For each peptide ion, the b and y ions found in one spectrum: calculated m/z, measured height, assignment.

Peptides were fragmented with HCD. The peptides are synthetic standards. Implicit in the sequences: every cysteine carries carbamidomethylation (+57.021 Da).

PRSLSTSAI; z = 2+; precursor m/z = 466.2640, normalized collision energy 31
132.1019	100	y1
203.1390	50	y2
254.1611	7	b2
271.1583	5	b5^2+
290.1711	4	y3
341.1932	4	b3
365.1981	6	b7^2+
454.2773	11	b4
541.3093	22	b5
642.3569	24	b6
729.3890	76	b7
800.4261	95	b8

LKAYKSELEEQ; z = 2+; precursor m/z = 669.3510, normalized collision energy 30
147.0764	100	y1
242.1863	41	b2
276.1190	22	y2
313.2234	14	b3
405.1616	6	y3
467.2738	2	b8^2+
476.2867	9	b4
518.2457	6	y4
531.7951	4	b9^2+
596.3164	16	b10^2+
604.3817	11	b5
612.8090	28	y10^2+
647.2883	2	y5
691.4138	3	b6
734.3203	5	y6
820.4564	12	b7
862.4153	14	y7
933.5404	17	b8
1025.4786	20	y8
1062.5830	44	b9
1096.5157	73	y9
1191.6256	44	b10
1224.6107	2	y10

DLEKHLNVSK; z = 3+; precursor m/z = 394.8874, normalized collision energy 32
147.1128	51	y1
229.1183	30	b2
234.1448	100	y2
312.1610	7	b5^2+
333.2133	28	y3
349.2032	58	y6^2+
358.1609	5	b3
368.7030	6	b6^2+
413.2507	25	y7^2+
425.7245	28	b7^2+
447.2562	57	y4
475.2587	3	b8^2+
477.7720	38	y8^2+
486.2558	2	b4
518.7747	1	b9^2+
534.3140	9	y9^2+
560.3402	50	y5
623.3148	9	b5
697.3992	64	y6
736.3988	6	b6
825.4941	4	y7
850.4418	5	b7

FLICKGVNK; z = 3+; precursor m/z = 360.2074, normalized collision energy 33
147.1128	33	y1
261.1598	72	b2
273.1739	1	y5^2+
353.1892	45	y6^2+
360.2242	14	y3
374.2438	1	b3
409.7333	19	b7^2+
417.2456	100	y4
466.2733	4	y8^2+
545.3406	58	y5
705.3712	94	y6
818.4553	10	y7

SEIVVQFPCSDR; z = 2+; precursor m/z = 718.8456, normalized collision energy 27
175.1190	11	y1
217.0819	54	b2
330.1660	86	b3
429.2344	60	b4
504.7320	6	y8^2+
528.3028	22	b5
634.2614	85	y5
656.3614	9	b6
781.3298	73	y6
803.4298	12	b7
909.3883	100	y7
1008.4567	94	y8
1107.5251	50	y9
1220.6093	5	y10

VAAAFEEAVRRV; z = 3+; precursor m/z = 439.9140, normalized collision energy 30
118.0863	2	y1
171.1128	19	b2
242.1499	3	b3
300.7007	2	y5^2+
365.2219	3	y6^2+
429.7432	2	y7^2+
460.2554	1	b5
503.2774	14	y8^2+
538.7960	23	y9^2+
574.3146	100	y10^2+
609.8331	79	y11^2+

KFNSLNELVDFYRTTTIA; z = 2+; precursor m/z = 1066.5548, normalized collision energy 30
203.1390	7	y2
276.1707	27	b2
304.1867	3	y3
390.2136	26	b3
477.2456	16	b4
590.3297	37	b5
662.3832	35	y6
704.3726	18	b6
813.9174	9	b13^2+
825.4465	36	y7
828.4356	2	y14^2+
833.4152	33	b7
864.4412	11	b14^2+
914.9650	20	b15^2+
946.4993	32	b8
965.4889	36	b16^2+
972.5149	100	y8
1002.5073	4	y17^2+
1022.0309	57	b17^2+
1045.5676	37	b9
1087.5419	94	y9
1160.5946	34	b10
1186.6102	63	y10
1299.6943	43	y11
1307.6631	5	b11
1428.7369	16	y12
1542.7799	16	y13

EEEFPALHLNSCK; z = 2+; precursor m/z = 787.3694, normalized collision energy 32
147.1128	6	y1
259.0925	30	b2
307.1435	6	y2
379.6843	2	y6^2+
388.1351	33	b3
394.1755	7	y3
436.2263	3	y7^2+
471.7449	3	y8^2+
508.2184	14	y4
520.2713	44	y9^2+
535.2035	2	b4
593.8055	17	y10^2+
621.3025	20	y5
758.3614	30	y6
871.4454	15	y7
942.4825	14	y8
953.4363	3	b8
1039.5353	100	y9
1186.6038	15	y10
1315.6464	6	y11
1427.6260	3	b12